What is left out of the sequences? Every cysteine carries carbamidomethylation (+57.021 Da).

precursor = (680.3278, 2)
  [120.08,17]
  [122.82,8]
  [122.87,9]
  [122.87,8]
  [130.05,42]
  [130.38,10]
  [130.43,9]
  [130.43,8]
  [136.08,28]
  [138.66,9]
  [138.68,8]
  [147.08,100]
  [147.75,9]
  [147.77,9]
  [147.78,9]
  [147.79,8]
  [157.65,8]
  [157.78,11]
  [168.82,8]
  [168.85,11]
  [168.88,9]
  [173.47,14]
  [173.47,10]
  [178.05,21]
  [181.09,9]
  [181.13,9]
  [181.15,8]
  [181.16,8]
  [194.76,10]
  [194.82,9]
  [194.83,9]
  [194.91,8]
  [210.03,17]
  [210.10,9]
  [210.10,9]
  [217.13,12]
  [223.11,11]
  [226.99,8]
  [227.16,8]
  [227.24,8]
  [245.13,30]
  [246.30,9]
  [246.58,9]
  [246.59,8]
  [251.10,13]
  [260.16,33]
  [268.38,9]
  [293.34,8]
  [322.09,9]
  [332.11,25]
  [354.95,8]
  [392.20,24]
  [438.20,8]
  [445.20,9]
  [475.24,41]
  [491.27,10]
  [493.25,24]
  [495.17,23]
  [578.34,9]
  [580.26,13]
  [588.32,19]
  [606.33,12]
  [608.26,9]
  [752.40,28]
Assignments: 147.08 y1 +Q, 260.16 y2 +L, 752.40 y6, 251.10 b2 +YS, 495.17 b4 +ED, 608.26 b5 +L, 130.05 y1-NH3, 223.11 a2, 580.26 a5, 332.11 int(SED), 392.20 int(PFF), 445.20 int(SEDL), 493.25 int(PFFT), 606.33 int(PFFTL), 120.08 imm F, 136.08 imm Y
Likeliest peptide: YSEDLPFFTLQ (0.99)
Chemical formula: C65H90N12O20
Share of listed intensity explained: 44%
Cleavages seen: 5 of 10
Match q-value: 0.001
Protein: Large ribosomal subunit protein uL10 (rplJ, Q1Q130)
Taxon: Kuenenia stuttgartiensis
Termini: one end was not made by the enzyme
Order not shown by the fragments: Y1-S2, E3-D4, P6-T9

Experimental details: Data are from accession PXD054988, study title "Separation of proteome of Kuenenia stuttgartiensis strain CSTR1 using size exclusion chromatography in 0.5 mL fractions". The sample derives from Candidatus Kuenenia stuttgartensis. Experimental condition: run type: fraction series; strain: CSTR1; material: cell extract; extract: size exclusion fraction F4 (0.5 mL); fraction: F4. Proteolysis was carried out with trypsin. Spectra from Orbitrap Fusion, fragmentation method HCD.